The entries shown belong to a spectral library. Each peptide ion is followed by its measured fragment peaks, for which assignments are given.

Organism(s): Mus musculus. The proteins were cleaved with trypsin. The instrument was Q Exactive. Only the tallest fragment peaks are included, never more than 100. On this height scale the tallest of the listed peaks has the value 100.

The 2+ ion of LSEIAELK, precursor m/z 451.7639
789.435 [100] [y7]  122.081 [89]  173.129 [52] [a2]  702.406 [50] [y6]  143.118 [46]  201.124 [44] [b2]  260.197 [42] [y2]  460.276 [36] [y4]
573.359 [34] [y5]  633.321 [30]  147.113 [28] [y1]  732.389 [25]  129.102 [21] [y1-H2O]  312.155 [21] [b3-H2O]  171.113 [19]  102.055 [18] [imm. E]
221.129 [16]  120.081 [15]  504.278 [15]  314.170 [14] [EIA internal]  389.241 [14] [y3]  217.081 [13] [SE internal]  330.166 [13] [b3]  684.391 [12] [y6-H2O]
183.113 [11] [b2-H2O]  371.229 [11] [y3-H2O]  530.247 [11]  654.379 [11]  443.213 [10] [EIAE internal]  771.426 [10] [y7-H2O]  155.118 [9]  799.412 [6]
130.087 [5] [y1-NH3]  101.071 [4]  104.071 [4]  125.107 [4]  175.119 [4]  189.086 [4] [SE-CO internal]  197.128 [4]  215.138 [4]
242.185 [4] [y2-H2O]  270.182 [4]  284.159 [4]  367.196 [4]  401.204 [4] [SEIA internal]  512.235 [4]  643.325 [4] [b6]  791.446 [4]
429.244 [3]  690.376 [3]
Confidence: secure

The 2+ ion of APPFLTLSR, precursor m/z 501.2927
833.487 [100] [y7]  141.102 [77] [a2]  465.774 [71] [y8 2+]  267.134 [49]  169.097 [47] [b2]  207.112 [35]  235.108 [31]  249.123 [21]
417.248 [19] [y7 2+]  166.086 [14]  247.110 [14]  120.081 [13] [imm. F]  336.155 [12]  136.075 [10]  736.435 [10] [y6]  589.368 [9] [y5]
476.281 [8] [y4]  245.128 [6] [PF internal]  483.226 [6]  175.119 [5] [y1]  217.134 [5] [PF-CO internal]  221.129 [5]  396.192 [5]  126.056 [2]
129.102 [2]  147.113 [2]  157.134 [2]  187.145 [2]  318.147 [2]  364.150 [2]  930.538 [2] [y8]  104.053 [1]
110.071 [1]  130.087 [1]  154.051 [1]  159.092 [1]  173.129 [1]  277.120 [1]  286.141 [1]  290.149 [1]
292.130 [1]  357.176 [1]  375.235 [1] [y3]  428.252 [1]  487.278 [1]  510.653 [1]  816.465 [1] [y7-NH3]  1012.240 [1]
Confidence: secure

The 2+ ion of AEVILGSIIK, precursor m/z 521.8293
201.087 [100] [b2]  173.092 [58] [a2]  630.418 [52] [y6]  743.502 [42] [y7]  300.155 [36] [b3]  517.334 [29] [y5]  842.570 [28] [y8]  185.165 [20] [VI-CO internal]
102.055 [16] [imm. E]  260.197 [13] [y2]  371.229 [12] [ILGS internal]  147.113 [10] [y1]  213.160 [10] [VI internal]  155.081 [9]  258.145 [8] [LGS internal]  353.218 [7]
240.134 [6] [LGS-H2O internal]  413.240 [6] [b4]  484.313 [6]  272.159 [5] [a3]  343.234 [5]  373.281 [4] [y3]  385.244 [4] [a4]  456.317 [4]
460.313 [4] [y4]  466.303 [4]  129.102 [3] [y1-H2O]  130.087 [3] [y1-NH3]  199.181 [3] [IL-CO internal]  227.174 [3] [IL internal]  452.287 [3]  583.380 [3]
187.144 [2]  229.119 [2] [EV internal]  314.171 [2]  325.223 [2]  470.298 [2]  565.372 [2]  255.134 [1]  284.196 [1] [ILG internal]
383.264 [1] [VILG internal]  499.322 [1] [y5-H2O]  612.407 [1] [y6-H2O]  632.420 [1]  745.502 [1]  844.566 [1]  953.589 [1]  971.603 [1]
Confidence: secure